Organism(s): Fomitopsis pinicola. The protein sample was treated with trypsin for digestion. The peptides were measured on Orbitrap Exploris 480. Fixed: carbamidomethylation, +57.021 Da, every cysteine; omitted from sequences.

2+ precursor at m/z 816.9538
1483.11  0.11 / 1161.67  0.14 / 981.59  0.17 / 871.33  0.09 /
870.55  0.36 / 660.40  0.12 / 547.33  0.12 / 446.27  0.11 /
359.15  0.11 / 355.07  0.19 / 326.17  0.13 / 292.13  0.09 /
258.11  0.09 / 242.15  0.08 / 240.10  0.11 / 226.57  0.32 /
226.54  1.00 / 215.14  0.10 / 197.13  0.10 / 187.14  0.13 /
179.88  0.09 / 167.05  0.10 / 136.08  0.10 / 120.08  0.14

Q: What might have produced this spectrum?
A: {"LTEQYQPLLTWLK": "99%"}

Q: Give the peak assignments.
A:
y3	446.27
y4	547.33
y5	660.40
y7	870.55
y9	1161.67
b2	215.14
y8-NH3	981.59
b2-H2O	197.13
b3-H2O	326.17
a2	187.14
int. TEQ	359.15
imm(Y)	136.08

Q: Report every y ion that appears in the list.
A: y3, y4, y5, y7 and y9.